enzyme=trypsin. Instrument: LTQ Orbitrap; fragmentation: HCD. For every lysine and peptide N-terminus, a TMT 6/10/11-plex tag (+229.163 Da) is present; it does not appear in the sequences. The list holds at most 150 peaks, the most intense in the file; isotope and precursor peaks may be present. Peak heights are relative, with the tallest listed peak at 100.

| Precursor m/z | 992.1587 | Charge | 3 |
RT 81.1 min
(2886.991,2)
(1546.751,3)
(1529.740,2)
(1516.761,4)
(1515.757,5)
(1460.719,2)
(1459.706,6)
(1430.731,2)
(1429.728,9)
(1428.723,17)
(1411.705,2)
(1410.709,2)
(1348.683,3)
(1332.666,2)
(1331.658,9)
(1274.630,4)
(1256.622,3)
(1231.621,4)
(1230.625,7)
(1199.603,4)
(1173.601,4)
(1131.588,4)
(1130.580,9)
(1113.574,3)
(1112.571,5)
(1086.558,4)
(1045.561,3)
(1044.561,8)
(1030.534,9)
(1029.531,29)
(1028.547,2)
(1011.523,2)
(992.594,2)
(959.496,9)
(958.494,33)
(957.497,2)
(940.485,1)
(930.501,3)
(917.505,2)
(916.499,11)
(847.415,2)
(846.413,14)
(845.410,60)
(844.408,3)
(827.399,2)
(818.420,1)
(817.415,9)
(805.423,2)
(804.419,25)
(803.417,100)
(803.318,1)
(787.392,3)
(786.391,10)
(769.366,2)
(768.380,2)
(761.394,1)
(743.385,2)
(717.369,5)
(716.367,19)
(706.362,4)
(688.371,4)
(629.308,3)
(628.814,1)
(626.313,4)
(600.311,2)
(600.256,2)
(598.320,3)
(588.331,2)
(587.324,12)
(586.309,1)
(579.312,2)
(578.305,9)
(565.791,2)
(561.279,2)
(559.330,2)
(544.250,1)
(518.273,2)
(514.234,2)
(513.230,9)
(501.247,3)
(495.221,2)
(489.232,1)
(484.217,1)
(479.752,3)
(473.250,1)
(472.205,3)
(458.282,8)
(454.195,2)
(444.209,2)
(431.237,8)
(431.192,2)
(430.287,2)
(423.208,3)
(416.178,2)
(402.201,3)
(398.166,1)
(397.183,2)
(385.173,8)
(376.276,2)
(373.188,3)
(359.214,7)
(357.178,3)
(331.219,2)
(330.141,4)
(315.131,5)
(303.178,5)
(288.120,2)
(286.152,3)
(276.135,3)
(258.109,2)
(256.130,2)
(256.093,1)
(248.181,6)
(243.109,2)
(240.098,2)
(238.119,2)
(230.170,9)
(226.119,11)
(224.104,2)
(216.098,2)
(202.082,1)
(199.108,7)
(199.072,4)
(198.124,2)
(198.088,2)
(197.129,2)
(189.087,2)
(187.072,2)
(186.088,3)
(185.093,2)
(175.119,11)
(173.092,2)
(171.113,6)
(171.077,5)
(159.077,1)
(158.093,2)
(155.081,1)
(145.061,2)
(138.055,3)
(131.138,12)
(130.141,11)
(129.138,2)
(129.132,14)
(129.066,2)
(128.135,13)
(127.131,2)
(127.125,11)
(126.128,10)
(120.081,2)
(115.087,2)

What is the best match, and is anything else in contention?
EVEEELATSGGQSPTGEQIPQFQQR (very strong, 99%)

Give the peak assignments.
803.42 = y6, 845.41 = b5, 958.49 = b6, 1029.53 = b7, 804.42 = y6 iso1, 716.37 = b4, 1428.72 = y12, 846.41 = b5 iso1, 129.13 = reporter, 128.14 = reporter, 131.14 = reporter, 587.32 = b3, 916.50 = y7, 226.12 = PQ internal, 127.13 = reporter, 130.14 = reporter, 175.12 = y1, 126.13 = reporter, 786.39 = y6-NH3, 959.50 = b6 iso1, 817.42 = a5, 1429.73 = y12 iso1, 578.31 = y4, 1130.58 = b8, 1030.53 = b7 iso1, 1331.66 = b11, 513.23 = PTGEQ internal, 230.17 = intact tag, 431.24 = y3, 1044.56 = y8, 458.28 = b2, 385.17 = PTGE internal, 1230.63 = y10, 359.21 = b1, 199.11 = PT internal, 1459.71 = b12, 171.11 = PT-CO internal, 303.18 = y2, 1515.76 = y13, 315.13 = GEQ internal, 1112.57 = b8-H2O, 717.37 = b4 iso1, 171.08 = TS-H2O internal, 1231.62 = y10 iso1, 688.37 = a4, 1516.76 = y13 iso1, 706.36 = y5, 330.14 = SGGQ internal, 1274.63 = b10, 626.31 = PTGEQI internal, 1199.60 = b9-H2O, 1173.60 = y9, 1131.59 = b8 iso1, 930.50 = a6, 373.19 = PQF internal, 186.09 = GQ internal, 1256.62 = b10-H2O, 629.31 = PQFQQ internal, 286.15 = y2-NH3, 276.14 = QF internal, 1546.75 = b13, 1045.56 = y8 iso1, 501.25 = PQFQ internal, 1113.57 = b8-H2O iso1, 787.39 = y6-NH3 iso1, 158.09 = y1-NH3, 331.22 = a1, 514.23 = PTGEQ internal iso1, 187.07 = GE internal, 216.10 = QS internal, 430.29 = a2, 258.11 = EQ internal, 1411.71 = y12-NH3, 238.12 = PTG-H2O internal, 917.51 = y7 iso1, 805.42 = y6 iso2, 561.28 = y4-NH3, 198.09 = QS-H2O internal, 189.09 = TS internal, 240.10 = EQ-H2O internal, 1430.73 = y12 iso2, 120.08 = F immonium, 243.11 = GGQ internal, 127.13 = reporter, 579.31 = y4 iso1, 1460.72 = b12 iso1, 185.09 = SP internal, 173.09 = AT internal, 1332.67 = b11 iso1, 416.18 = TGEQ internal, 198.12 = PQ-CO internal, 559.33 = a3, 847.42 = b5 iso2, 288.12 = TGE internal, 1410.71 = y12-H2O, 1011.52 = b7-H2O, 145.06 = SG internal, 827.40 = b5-H2O, 256.13 = PTG internal, 129.14 = reporter, 588.33 = b3 iso1, 818.42 = a5 iso1, 159.08 = TG internal, 940.49 = b6-H2O, 155.08 = AT-H2O internal, 202.08 = SGG internal

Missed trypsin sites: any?
Zero.

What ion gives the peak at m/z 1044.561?
The identity of the m/z 1044.561 peak is y8: the last 8 residues (QIPQFQQR), charge 1+.

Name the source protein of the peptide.
Microtubule-actin cross-linking factor 1, isoforms 6/7 (MACF1, O94854), residues 1707 to 1731.